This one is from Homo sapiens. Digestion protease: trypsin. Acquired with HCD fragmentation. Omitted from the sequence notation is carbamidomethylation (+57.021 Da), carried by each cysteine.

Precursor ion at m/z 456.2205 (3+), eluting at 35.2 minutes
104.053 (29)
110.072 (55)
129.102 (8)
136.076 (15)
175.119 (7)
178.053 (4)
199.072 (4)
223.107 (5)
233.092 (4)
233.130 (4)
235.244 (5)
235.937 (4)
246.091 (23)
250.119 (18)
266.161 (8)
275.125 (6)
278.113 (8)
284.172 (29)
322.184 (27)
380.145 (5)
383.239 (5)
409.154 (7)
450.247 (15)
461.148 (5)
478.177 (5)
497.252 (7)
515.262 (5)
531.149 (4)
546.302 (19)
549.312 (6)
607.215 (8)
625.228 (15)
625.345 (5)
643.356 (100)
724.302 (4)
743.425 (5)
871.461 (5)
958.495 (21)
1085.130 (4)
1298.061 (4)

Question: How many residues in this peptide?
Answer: 11 residues.

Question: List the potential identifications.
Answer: MNYSEVPYVHK (prob. 0.99)

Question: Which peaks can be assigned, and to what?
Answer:
643.356	y5+
110.072	H immonium
104.053	M immonium
284.172	y2+
322.184	y5++
246.091	b2+
958.495	y8+
546.302	y4+
250.119	int(NY-CO)
625.228	b5+
136.076	Y immonium
607.215	b5-H2O+
129.102	y1-H2O+
266.161	y2-H2O+
278.113	int(NY)
409.154	b3+
497.252	int(PYVH)
380.145	int(YSE)
383.239	y3+
478.177	b4-H2O+
871.461	y7+
724.302	b6+

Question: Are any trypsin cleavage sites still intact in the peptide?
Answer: None.

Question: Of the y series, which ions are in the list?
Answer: y2, y3, y4, y5, y7 and y8.

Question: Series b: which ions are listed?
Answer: b2, b3, b5 and b6.

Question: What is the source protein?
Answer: Zinc finger protein with KRAB and SCAN domains 5 (ZKSCAN5, Q9Y2L8), residues 530 to 540.